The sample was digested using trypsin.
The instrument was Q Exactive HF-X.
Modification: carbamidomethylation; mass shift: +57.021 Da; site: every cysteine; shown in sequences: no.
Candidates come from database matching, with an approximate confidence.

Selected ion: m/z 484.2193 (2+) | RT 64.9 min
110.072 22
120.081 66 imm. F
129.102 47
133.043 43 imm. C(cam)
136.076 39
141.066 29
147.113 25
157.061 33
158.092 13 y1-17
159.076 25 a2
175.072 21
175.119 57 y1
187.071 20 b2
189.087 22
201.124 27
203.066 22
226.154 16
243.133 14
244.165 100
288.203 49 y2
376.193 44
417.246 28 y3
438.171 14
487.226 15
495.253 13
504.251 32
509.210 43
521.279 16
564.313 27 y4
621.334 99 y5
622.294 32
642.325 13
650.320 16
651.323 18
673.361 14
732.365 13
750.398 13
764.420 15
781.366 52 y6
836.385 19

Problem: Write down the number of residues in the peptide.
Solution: It contains 8 residues.

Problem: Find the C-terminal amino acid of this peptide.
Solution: Arginine (R).

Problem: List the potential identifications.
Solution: ADCGFELR
Assignment confidence: 0.99
Lower-ranked matches: none